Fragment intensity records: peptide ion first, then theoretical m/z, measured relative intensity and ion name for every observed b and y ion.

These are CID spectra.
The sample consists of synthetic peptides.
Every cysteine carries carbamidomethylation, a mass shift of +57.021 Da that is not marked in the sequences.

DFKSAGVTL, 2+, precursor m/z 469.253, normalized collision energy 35
233.150; 770 [y2]
263.103; 380 [b2]
332.218; 30 [y3]
338.205; 30 [y7++]
389.239; 150 [y4]
391.198; 190 [b3]
403.706; 490 [b8++]
411.740; 30 [y8++]
460.277; 910 [y5]
478.230; 30 [b4]
547.309; 110 [y6]
549.267; 170 [b5]
606.288; 20 [b6]
675.404; 1000 [y7]
705.357; 870 [b7]
806.404; 470 [b8]

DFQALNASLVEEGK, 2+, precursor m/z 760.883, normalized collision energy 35
263.103; 43 [b2]
333.177; 130 [y3]
391.161; 130 [b3]
462.198; 971 [b4]
473.746; 29 [y9++]
561.288; 377 [y5]
565.806; 14 [y11++]
575.282; 493 [b5]
629.836; 391 [y12++]
674.372; 217 [y6]
689.325; 203 [b6]
703.370; 87 [y13++]
832.441; 464 [y8]
847.394; 101 [b8]
946.484; 1000 [y9]
960.479; 130 [b9]
1059.547; 957 [b10]
1130.605; 391 [y11]
1188.589; 130 [b11]
1258.664; 58 [y12]
1317.632; 145 [b12]
1374.654; 101 [b13]

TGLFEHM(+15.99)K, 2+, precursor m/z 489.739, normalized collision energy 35
147.113; 30 [y1]
159.076; 80 [b2]
272.160; 280 [b3]
294.148; 350 [y2]
354.163; 140 [y5++]
410.705; 740 [y6++]
419.229; 70 [b4]
431.207; 290 [y3]
439.215; 470 [y7++]
548.271; 60 [b5]
560.250; 390 [y4]
685.330; 320 [b6]
707.318; 1000 [y5]
820.402; 120 [y6]
832.366; 110 [b7]
877.424; 30 [y7]

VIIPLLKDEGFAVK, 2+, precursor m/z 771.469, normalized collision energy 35
326.244; 20 [b3]
423.297; 20 [b4]
503.782; 20 [y9++]
521.308; 40 [y5]
536.381; 40 [b5]
608.850; 1000 [y11++]
648.882; 20 [b12++]
649.465; 40 [b6]
650.351; 80 [y6]
665.392; 340 [y12++]
721.935; 10 [y13++]
765.378; 20 [y7]
892.587; 50 [b8]
893.473; 110 [y8]
1006.557; 70 [y9]
1021.629; 20 [b9]
1119.641; 30 [y10]
1216.694; 380 [y11]
1296.756; 20 [b12]
1329.778; 30 [y12]
1395.825; 30 [b13]

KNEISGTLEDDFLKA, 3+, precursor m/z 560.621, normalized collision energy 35
218.150; 160 [y2]
243.145; 10 [b2]
331.234; 50 [y3]
365.690; 40 [b7++]
419.203; 40 [y7++]
422.232; 150 [b8++]
475.745; 80 [y8++]
478.302; 80 [y4]
485.272; 50 [b4]
486.753; 170 [b9++]
526.269; 30 [y9++]
544.267; 90 [b10++]
572.304; 20 [b5]
593.329; 60 [y5]
598.296; 20 [y11++]
601.780; 30 [b11++]
629.325; 20 [b6]
675.315; 160 [b12++]
708.356; 230 [y6]
719.359; 20 [y13++]
730.373; 130 [b7]
731.857; 510 [b13++]
795.904; 1000 [b14++]
837.399; 260 [y7]
843.457; 70 [b8]
950.483; 30 [y8]
1462.706; 10 [b13]

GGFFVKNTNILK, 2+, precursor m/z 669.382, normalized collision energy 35
260.197; 150 [y2]
262.119; 180 [b3]
373.281; 40 [y3]
409.187; 230 [b4]
415.758; 50 [y7++]
426.224; 10 [b8++]
465.293; 70 [y8++]
483.246; 60 [b9++]
487.324; 70 [y4]
508.255; 230 [b5]
538.827; 400 [y9++]
539.788; 130 [b10++]
588.372; 120 [y5]
596.330; 10 [b11++]
612.361; 220 [y10++]
636.350; 40 [b6]
640.872; 60 [y11++]
702.414; 640 [y6]
750.393; 60 [b7]
830.509; 1000 [y7]
851.441; 60 [b8]
929.578; 510 [y8]
965.484; 230 [b9]
1076.646; 110 [y9]
1078.568; 370 [b10]
1191.652; 250 [b11]

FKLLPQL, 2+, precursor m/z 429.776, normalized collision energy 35
132.102; 50 [y1]
260.160; 10 [y2]
276.171; 100 [b2]
356.242; 10 [y6++]
357.213; 1000 [y3]
364.229; 250 [b6++]
389.255; 40 [b3]
470.297; 40 [y4]
502.339; 910 [b4]
583.381; 90 [y5]
599.392; 20 [b5]
711.476; 10 [y6]
727.450; 220 [b6]

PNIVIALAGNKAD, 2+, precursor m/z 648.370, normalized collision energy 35
205.082; 30 [y2]
212.103; 20 [b2]
325.187; 60 [b3]
333.177; 30 [y3]
424.255; 50 [b4]
447.220; 50 [y4]
486.280; 20 [y10++]
504.241; 390 [y5]
537.340; 210 [b5]
542.822; 20 [y11++]
546.332; 200 [b11++]
575.278; 410 [y6]
581.851; 1000 [b12++]
599.843; 20 [y12++]
608.377; 280 [b6]
688.362; 270 [y7]
721.461; 350 [b7]
759.400; 10 [y8]
792.498; 380 [b8]
849.519; 60 [b9]
963.562; 100 [b10]
1091.657; 150 [b11]
1162.694; 30 [b12]

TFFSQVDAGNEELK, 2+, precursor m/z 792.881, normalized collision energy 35
249.123; 74 [b2]
260.197; 42 [y2]
389.239; 74 [y3]
396.192; 95 [b3]
483.224; 63 [b4]
518.282; 74 [y4]
551.772; 42 [y10++]
595.288; 32 [y11++]
611.282; 168 [b5]
632.325; 116 [y5]
668.823; 695 [y12++]
689.346; 463 [y6]
710.351; 453 [b6]
742.357; 74 [y13++]
760.384; 558 [y7]
825.378; 158 [b7]
875.411; 1000 [y8]
896.415; 189 [b8]
953.436; 42 [b9]
974.479; 495 [y9]
1067.479; 63 [b10]
1102.537; 147 [y10]
1189.570; 400 [y11]
1196.522; 84 [b11]
1325.564; 137 [b12]
1336.638; 179 [y12]
1438.649; 158 [b13]

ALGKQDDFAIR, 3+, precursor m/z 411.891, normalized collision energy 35
185.128; 241 [b2]
253.658; 74 [y4++]
288.203; 93 [y2]
359.240; 278 [y3]
364.682; 185 [b7++]
438.217; 185 [b8++]
473.735; 74 [b9++]
496.762; 19 [y8++]
506.309; 148 [y4]
525.272; 1000 [y9++]
581.814; 111 [y10++]
728.357; 74 [b7]

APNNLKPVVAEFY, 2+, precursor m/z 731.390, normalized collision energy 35
283.140; 53 [b3]
329.150; 710 [y2]
397.183; 79 [b4]
458.192; 105 [y3]
476.761; 53 [y8++]
502.798; 53 [b10++]
510.267; 947 [b5]
529.229; 184 [y4]
533.303; 26 [y9++]
567.319; 737 [b11++]
590.324; 26 [y10++]
628.298; 290 [y5]
638.362; 526 [b6]
640.854; 1000 [b12++]
647.346; 53 [y11++]
695.872; 211 [y12++]
824.419; 342 [y7]
834.483; 263 [b8]
933.552; 579 [b9]
952.514; 290 [y8]
1004.589; 474 [b10]
1065.598; 53 [y9]
1133.631; 974 [b11]
1179.641; 26 [y10]

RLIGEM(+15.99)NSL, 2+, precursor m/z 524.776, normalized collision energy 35
219.134; 60 [y2]
270.192; 60 [b2]
333.177; 30 [y3]
383.277; 200 [b3]
415.713; 40 [b7++]
440.298; 20 [b4]
459.229; 1000 [b8++]
480.212; 70 [y4]
569.341; 90 [b5]
666.276; 120 [y6]
716.376; 80 [b6]
779.360; 60 [y7]
830.419; 90 [b7]
917.451; 70 [b8]

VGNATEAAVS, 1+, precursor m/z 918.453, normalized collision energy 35
572.267; 40 [b6]
643.305; 50 [b7]
714.342; 310 [b8]
813.410; 1000 [b9]